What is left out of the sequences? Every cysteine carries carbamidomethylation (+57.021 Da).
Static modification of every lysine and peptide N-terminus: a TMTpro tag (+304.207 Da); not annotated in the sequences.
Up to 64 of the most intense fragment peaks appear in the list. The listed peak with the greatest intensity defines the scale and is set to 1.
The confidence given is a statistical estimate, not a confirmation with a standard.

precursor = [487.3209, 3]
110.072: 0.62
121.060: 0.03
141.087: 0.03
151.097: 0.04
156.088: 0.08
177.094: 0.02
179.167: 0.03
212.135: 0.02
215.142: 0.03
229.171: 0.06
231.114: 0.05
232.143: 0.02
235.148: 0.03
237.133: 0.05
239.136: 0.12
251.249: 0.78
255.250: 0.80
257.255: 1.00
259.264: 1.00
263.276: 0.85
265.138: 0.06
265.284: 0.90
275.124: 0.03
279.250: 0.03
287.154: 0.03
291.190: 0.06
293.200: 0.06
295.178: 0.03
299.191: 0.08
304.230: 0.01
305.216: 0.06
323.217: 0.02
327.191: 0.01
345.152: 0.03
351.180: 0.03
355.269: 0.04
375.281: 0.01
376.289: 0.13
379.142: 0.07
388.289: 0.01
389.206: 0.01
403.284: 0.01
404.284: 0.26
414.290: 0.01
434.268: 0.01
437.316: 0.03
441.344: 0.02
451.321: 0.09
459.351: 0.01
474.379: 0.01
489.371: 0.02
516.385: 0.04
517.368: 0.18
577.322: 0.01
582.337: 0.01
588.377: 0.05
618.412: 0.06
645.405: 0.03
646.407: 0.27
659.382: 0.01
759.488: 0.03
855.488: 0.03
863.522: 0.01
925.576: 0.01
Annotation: 451.32 y1 | 588.38 y2 | 404.28 b1 | 517.37 b2 | 646.41 b3 | 759.49 b4 | 925.58 y5-H2O | 376.29 a1 | 489.37 a2 | 618.41 a3 | 110.07 Imm-H | 305.22 cleaved tag
Match: VIEILHK [0.95]
Elemental formula: C56[13C]14H120N12[15N]4O16
Calculated monoisotopic mass: 1458.9419 Da
Mass error: -0.7 ppm
Backbone bonds with an ion: 6 of 6
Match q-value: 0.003
Precursor neutral mass: 1458.941 Da

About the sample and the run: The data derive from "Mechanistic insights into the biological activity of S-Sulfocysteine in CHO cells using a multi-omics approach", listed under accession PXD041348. This sample is of Cricetulus griseus origin. Sample details: run type: fraction series; strain: CHO-K1 GS; material: cells; extract: tryptic peptides, high pH reversed-phase fraction; fraction: fraction 4. Protein cleavage by trypsin. Spectrometer: timsTOF Pro.